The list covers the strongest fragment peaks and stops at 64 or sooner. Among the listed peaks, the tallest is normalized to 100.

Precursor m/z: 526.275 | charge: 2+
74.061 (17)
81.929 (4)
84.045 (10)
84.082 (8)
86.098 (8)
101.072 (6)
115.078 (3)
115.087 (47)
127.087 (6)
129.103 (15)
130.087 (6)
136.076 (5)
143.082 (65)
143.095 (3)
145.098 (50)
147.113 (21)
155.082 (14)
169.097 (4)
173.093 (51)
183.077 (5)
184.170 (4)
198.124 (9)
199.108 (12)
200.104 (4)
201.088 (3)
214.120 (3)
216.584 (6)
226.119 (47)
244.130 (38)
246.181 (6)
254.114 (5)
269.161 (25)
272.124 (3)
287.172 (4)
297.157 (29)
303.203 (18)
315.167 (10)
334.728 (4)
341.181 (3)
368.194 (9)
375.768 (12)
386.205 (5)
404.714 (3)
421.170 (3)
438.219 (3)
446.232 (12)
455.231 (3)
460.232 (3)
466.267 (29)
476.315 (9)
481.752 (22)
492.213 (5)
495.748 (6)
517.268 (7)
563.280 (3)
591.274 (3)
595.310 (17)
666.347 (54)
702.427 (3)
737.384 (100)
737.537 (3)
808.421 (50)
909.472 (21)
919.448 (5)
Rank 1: AATAAAEYGVK (0.99)
Chemical formula: C46H74N12O16; Calculated monoisotopic mass: 1050.5346 Da; Backbone bonds with an ion: 9 of 10; Precursor neutral mass: 1050.535 Da; Order not shown by the fragments: none
Assignments: 74.06 = T immonium; 84.05 = E-H2O immonium; 84.08 = K-NH3 immonium; 115.09 = a2; 129.10 = y1-H2O; 130.09 = y1-NH3; 136.08 = Y immonium; 143.08 = b2; 145.10 = internal-AT-CO; 147.11 = y1; 155.08 = internal-AT-H2O; 173.09 = internal-AT; 183.08 = internal-AE-H2O; 201.09 = internal-AE; 214.12 = internal-AAA; 226.12 = b3-H2O; 244.13 = b3; 246.18 = y2; 254.11 = internal-AAE-H2O; 272.12 = internal-AAE; 287.17 = a4; 297.16 = b4-H2O; 303.20 = y3; 315.17 = b4; 368.19 = b5-H2O; 386.21 = b5; 404.71 = y8 2+; 421.17 = internal-AEYG; 446.23 = y9-H2O 2+; 466.27 = y4; 481.75 = y10-H2O 2+; 517.27 = precursor-H2O 2+; 595.31 = y5; 666.35 = y6; 737.38 = y7; 808.42 = y8; 909.47 = y9

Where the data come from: Protease used: trypsin. Acquisition details: instrument Q Exactive HF-X, fragmentation HCD.